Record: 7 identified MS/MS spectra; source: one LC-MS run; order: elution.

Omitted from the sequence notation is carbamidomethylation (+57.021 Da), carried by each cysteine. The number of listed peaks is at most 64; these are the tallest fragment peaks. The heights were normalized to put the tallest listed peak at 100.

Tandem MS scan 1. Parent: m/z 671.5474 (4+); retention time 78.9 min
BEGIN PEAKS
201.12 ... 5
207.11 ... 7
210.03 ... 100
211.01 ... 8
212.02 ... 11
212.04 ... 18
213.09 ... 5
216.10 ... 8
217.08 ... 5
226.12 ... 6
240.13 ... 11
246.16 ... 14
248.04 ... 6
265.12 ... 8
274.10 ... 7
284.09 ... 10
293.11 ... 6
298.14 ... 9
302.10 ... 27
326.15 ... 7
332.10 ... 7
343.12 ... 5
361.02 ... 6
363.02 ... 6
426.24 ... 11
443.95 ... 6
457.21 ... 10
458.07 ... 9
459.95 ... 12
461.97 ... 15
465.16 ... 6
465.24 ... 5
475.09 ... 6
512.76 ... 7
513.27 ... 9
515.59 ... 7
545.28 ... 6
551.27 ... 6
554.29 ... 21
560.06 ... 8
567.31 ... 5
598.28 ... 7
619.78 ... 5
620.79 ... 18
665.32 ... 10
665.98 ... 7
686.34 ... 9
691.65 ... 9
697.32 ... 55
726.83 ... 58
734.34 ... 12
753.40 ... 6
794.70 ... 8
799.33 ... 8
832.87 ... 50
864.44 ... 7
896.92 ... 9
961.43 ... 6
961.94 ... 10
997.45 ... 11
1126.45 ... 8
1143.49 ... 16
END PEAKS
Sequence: DGEYEPAEKPDPDTDYMRAQEAR (0.90)
Explained peaks: y2 = 246.16, y8²⁺ = 512.76, y10²⁺ = 620.79, y12²⁺ = 726.83, y14²⁺ = 832.87, y15²⁺ = 896.92, y15³⁺ = 598.28, y18³⁺ = 697.32, y20³⁺ = 794.70, b3 = 302.10, b4 = 465.16, b3-H2O = 284.09, a3 = 274.10, int(EPA) = 298.14, int(PAEK) = 426.24

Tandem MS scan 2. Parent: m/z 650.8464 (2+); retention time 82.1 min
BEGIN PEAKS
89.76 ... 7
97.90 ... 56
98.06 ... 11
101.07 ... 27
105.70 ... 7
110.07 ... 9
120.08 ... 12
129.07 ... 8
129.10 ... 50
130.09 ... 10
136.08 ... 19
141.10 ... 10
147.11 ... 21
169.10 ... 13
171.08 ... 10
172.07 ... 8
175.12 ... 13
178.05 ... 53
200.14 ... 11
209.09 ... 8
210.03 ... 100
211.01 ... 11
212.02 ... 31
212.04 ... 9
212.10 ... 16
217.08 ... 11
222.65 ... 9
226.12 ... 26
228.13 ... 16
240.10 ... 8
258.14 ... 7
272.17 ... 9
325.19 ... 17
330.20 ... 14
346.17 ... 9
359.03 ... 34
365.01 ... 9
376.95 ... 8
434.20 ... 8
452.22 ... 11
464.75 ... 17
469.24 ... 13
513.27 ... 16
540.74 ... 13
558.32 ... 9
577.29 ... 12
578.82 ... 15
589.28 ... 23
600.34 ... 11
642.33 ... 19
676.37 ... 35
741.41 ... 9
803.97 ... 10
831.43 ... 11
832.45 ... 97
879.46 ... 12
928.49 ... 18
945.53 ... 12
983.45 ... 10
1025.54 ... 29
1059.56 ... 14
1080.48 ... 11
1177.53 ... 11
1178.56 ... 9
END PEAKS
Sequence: SGPNLGVVSSEVR (0.99)
Explained peaks: y1 = 175.12, y5 = 577.29, y6 = 676.37, y8 = 832.45, y9 = 945.53, y10 = 1059.56, y11²⁺ = 578.82, b5 = 469.24, y9-NH3 = 928.49, b5-NH3 = 452.22, prec-NH3²⁺ = 642.33, int(PNL) = 325.19

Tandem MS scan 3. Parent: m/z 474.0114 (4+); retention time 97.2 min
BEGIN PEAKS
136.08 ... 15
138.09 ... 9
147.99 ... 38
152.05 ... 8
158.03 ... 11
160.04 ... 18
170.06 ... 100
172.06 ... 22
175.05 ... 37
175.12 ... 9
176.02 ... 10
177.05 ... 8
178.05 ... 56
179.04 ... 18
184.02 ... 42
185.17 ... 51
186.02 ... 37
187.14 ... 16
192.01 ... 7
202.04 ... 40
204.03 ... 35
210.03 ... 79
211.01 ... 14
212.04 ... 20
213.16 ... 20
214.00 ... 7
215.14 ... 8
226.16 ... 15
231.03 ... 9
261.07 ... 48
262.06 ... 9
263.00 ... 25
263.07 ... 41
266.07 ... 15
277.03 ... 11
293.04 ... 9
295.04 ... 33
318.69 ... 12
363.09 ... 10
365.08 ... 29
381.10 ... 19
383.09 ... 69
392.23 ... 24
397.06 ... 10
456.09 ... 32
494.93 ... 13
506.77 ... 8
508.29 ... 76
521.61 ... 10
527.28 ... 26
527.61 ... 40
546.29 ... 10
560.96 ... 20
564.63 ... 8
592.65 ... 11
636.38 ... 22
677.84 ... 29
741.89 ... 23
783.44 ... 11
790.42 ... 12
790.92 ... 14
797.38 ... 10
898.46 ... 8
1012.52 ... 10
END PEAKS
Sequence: VLTPKDQVNDFKGYIR (0.99)
Explained peaks: y1 = 175.12, y4 = 508.29, y5 = 636.38, y5²⁺ = 318.69, y6 = 783.44, y6²⁺ = 392.23, y8 = 1012.52, y8²⁺ = 506.77, y11²⁺ = 677.84, y12²⁺ = 741.89, y12³⁺ = 494.93, y13²⁺ = 790.42, y13³⁺ = 527.28, y14³⁺ = 560.96, b2 = 213.16, a2 = 185.17, imm Y = 136.08, y13³⁺ 13C = 527.61, y13²⁺ 13C = 790.92

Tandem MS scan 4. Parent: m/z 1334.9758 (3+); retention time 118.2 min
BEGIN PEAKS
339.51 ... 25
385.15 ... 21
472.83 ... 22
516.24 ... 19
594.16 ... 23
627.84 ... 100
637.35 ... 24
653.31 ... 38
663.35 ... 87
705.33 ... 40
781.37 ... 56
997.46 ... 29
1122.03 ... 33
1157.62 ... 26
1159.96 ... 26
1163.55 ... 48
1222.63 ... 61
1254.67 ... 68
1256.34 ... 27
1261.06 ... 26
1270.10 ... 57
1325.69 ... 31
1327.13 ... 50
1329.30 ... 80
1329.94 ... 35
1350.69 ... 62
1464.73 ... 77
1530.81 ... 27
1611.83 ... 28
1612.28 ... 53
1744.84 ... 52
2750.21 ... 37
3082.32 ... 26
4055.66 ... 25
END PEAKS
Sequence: [Acetyl]-MQTLHQSQLLQNPAEAANNQSESDAPPKQVAQAMER (0.90)
Explained peaks: y6 = 705.33, y10 = 1157.62, y11 = 1254.67, y11²⁺ = 627.84, y12 = 1325.69, y12²⁺ = 663.35, y24²⁺ = 1270.10, y25²⁺ = 1327.13, b4 = 516.24, b5 = 653.31, b6 = 781.37, b10 = 1222.63, b11 = 1350.69, b12 = 1464.73, b3-H2O = 385.15, b15-NH3 = 1744.84, b20-NH3²⁺ = 1122.03, prec-NH3³⁺ = 1329.30

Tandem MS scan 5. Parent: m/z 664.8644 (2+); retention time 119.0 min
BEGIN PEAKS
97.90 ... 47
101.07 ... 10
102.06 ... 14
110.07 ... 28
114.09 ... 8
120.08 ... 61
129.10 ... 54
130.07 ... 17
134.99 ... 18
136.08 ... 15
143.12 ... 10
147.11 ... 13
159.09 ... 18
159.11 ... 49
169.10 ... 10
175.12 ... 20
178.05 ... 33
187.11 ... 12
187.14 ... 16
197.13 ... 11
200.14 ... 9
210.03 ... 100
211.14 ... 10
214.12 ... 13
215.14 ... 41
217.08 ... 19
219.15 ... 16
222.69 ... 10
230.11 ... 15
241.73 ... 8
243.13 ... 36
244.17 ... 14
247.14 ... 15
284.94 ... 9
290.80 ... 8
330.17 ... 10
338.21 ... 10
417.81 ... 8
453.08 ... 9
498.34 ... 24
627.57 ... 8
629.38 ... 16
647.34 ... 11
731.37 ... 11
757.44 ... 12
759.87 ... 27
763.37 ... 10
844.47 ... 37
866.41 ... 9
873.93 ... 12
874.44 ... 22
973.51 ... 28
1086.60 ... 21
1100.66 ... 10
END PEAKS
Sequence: ELLESQMPLLR (0.99)
Explained peaks: y1 = 175.12, y4 = 498.34, y5 = 629.38, y6 = 757.44, y7 = 844.47, y8 = 973.51, y9 = 1086.60, b2 = 243.13, b3-H2O = 338.21, a1 = 102.06, a2 = 215.14, int(LES) = 330.17, imm Q = 101.07

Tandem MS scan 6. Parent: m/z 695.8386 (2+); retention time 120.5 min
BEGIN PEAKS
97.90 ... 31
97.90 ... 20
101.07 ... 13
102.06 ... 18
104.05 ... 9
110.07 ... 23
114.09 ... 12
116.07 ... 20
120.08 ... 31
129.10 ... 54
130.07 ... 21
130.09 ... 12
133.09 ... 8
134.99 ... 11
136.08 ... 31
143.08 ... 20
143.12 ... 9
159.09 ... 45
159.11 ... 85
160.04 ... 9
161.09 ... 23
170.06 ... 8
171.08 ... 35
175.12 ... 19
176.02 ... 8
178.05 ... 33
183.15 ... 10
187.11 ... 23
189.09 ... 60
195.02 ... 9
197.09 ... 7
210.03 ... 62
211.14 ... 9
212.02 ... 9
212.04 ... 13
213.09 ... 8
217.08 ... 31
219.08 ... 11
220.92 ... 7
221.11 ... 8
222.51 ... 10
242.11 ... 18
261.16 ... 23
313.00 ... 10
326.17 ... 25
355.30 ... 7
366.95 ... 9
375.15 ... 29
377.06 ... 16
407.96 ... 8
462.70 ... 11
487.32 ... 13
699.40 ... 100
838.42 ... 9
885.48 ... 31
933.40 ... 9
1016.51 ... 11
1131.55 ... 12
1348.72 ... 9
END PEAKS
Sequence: STADMWPDLINK (0.99)
Explained peaks: y2 = 261.16, y4 = 487.32, y6 = 699.40, y7 = 885.48, y8 = 1016.51, y9 = 1131.55, b2 = 189.09, b4 = 375.15, y1-H2O = 129.10, y1-NH3 = 130.09, b2-H2O = 171.08, b3-H2O = 242.11, a2 = 161.09, int(PDL) = 326.17, imm M = 104.05, imm W = 159.09

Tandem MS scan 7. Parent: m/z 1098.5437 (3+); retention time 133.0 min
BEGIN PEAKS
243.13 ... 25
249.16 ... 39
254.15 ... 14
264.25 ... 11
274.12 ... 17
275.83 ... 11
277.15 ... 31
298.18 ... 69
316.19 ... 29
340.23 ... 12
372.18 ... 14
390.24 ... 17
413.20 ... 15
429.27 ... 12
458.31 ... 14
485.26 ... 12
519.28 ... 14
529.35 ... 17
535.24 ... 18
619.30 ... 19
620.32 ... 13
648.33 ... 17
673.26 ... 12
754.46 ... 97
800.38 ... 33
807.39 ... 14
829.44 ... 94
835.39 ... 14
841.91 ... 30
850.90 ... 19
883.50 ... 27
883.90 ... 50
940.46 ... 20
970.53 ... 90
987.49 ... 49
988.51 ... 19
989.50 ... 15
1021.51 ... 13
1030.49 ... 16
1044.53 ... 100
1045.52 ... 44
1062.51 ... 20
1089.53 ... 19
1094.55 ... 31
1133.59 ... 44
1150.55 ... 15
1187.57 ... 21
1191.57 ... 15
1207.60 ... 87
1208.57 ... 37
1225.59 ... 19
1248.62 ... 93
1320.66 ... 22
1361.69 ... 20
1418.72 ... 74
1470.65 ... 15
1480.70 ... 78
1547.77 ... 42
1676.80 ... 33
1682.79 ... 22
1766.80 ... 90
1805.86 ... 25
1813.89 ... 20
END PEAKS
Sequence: [Gln->pyro-Glu]-QVEKEFRESAPSLDTICLYGGTPIGQQMR (0.90)
Explained peaks: y5 = 619.30, y7 = 829.44, y9 = 987.49, y10 = 1044.53, y11 = 1207.60, y12 = 1320.66, y13 = 1480.70, y20²⁺ = 1089.53, b10 = 1187.57, b14²⁺ = 800.38, b15²⁺ = 850.90, b16 = 1813.89, y9-H2O²⁺ = 485.26, y15-H2O = 1676.80, y19-NH3²⁺ = 1045.52, b15-H2O = 1682.79, b15-H2O²⁺ = 841.91, int(PSL) = 298.18, int(PSLD) = 413.20
Further peaks fit a co-eluting peptide: YLLEEEGLDYSEPQAGLLR (2+, m/z 1098.05): b2 = 277.15, b3 = 390.24, y4 = 458.31, b4 = 519.28, y7 = 754.46, y8 = 883.50, y9 = 970.53, y10 = 1133.59, y11 = 1248.62, y13 = 1418.72, y14 = 1547.77, y16 = 1805.86

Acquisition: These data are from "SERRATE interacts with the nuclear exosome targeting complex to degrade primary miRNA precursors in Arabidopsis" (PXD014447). This one is from Arabidopsis thaliana. The enzyme used for digestion was trypsin. Data were collected on Q Exactive.